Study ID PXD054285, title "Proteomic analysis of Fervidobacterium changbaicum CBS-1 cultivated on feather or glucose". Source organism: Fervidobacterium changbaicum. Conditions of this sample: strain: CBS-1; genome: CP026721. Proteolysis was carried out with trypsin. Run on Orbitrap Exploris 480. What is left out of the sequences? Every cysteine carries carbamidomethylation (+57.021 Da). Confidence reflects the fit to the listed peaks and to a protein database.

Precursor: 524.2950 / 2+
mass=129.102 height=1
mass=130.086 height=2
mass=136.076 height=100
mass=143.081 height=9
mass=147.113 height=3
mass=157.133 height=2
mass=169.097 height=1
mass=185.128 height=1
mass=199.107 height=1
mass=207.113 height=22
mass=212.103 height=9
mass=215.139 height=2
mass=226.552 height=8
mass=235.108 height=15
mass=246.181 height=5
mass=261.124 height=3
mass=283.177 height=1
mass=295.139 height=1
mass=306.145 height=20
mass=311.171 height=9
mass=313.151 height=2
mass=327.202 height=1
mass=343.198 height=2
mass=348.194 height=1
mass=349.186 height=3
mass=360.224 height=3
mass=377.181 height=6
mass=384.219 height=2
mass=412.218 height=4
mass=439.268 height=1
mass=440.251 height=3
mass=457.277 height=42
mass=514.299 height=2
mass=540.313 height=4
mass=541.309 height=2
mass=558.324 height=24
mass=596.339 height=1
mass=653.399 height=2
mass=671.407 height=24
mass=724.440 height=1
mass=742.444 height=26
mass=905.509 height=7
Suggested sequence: AAYAITPNVK
Confidence: near certain
Alternative assignments: none close
Formula: C48H78N12O14
Intensity explained: 94%
Bonds covered: 8 of 9
Taxon: Fervidobacterium changbaicum
Peak assignments: y1-H2O 129.10; y1-NH3 130.09; immonium Y 136.08; b2 143.08; y1 147.11; internal-AI-CO 157.13; internal-AI 185.13; internal-TP 199.11; internal-AY-CO 207.11; internal-PN 212.10; internal-IT 215.14; internal-AY 235.11; y2 246.18; internal-TPN-H2O 295.14; b3 306.15; internal-PNV 311.17; internal-TPN 313.15; y6-H2O 2+ 327.20; y3-NH3 343.20; internal-YAI 348.19; a4 349.19; y3 360.22; b4 377.18; internal-TPNV 412.22; y4-H2O 439.27; y4-NH3 440.25; y4 457.28; y5-H2O 540.31; y5 558.32; y6-H2O 653.40; y6 671.41; y7-H2O 724.44; y7 742.44; y8 905.51